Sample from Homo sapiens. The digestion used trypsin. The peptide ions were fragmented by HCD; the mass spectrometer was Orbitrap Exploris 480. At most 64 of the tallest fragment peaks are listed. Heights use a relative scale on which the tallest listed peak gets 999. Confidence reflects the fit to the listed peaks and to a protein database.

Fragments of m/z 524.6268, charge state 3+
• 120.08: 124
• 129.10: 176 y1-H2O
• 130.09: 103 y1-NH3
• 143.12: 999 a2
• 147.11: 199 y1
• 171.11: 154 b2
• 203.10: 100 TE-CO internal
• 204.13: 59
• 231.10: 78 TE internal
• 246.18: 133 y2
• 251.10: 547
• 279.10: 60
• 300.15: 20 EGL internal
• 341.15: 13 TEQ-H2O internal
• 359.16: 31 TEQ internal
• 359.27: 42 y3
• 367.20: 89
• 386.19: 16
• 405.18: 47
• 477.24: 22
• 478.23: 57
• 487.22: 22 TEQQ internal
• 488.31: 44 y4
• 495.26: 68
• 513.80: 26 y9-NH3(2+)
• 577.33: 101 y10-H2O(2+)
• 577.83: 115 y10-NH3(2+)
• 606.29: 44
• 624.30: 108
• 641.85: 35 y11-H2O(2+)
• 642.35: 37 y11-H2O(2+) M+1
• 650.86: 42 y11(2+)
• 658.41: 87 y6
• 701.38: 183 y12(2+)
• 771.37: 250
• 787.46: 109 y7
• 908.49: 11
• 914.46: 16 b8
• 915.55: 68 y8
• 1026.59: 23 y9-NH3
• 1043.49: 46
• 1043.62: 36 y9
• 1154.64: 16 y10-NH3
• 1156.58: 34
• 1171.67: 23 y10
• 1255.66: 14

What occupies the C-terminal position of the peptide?
Residue: lysine (K).

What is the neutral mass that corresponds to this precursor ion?
Applying (m/z − 1.00728) × 3 yields 1570.859 Da.

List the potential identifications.
GITEQQKEGLEIVK
Confidence: 0.99
Other contenders: none close